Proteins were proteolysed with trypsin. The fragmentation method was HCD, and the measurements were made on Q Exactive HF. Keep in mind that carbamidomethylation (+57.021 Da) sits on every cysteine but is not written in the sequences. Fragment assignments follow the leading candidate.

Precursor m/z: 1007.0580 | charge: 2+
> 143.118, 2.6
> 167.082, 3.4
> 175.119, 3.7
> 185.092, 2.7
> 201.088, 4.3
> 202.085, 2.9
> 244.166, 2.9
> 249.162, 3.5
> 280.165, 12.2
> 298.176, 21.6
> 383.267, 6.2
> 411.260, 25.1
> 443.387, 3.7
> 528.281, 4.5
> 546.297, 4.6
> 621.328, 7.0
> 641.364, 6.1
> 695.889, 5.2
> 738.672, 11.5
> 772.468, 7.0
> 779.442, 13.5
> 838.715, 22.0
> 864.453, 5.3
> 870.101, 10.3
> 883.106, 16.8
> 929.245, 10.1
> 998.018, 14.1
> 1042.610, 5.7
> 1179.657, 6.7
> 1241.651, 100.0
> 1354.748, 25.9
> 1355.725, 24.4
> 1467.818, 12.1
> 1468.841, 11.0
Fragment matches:
175.119: y1 +R
621.328: y11++
1354.748: y12 +I
1467.818: y13 +I
546.297: b5
772.468: b7 +II
1241.651: b11
1468.841: b13 +VK
528.281: b5-H2O
641.364: b6-H2O
167.082: PS-H2O internal
185.092: PS internal
280.165: PSL-H2O internal
298.176: PSL internal
411.260: PSLI internal
Ranked matches:
1. FTPSLIIPEQDVKEGLAR | 90%
PTMs: none; Theoretical neutral mass: 2012.0942 Da; Error: +3.6 ppm; Share of listed intensity explained: 59%; Bond coverage: 6 of 17; Measured neutral mass: 2012.101 Da; Residues the ladder does not order: F1-L5, P8-D11, V12-K13, E14-A17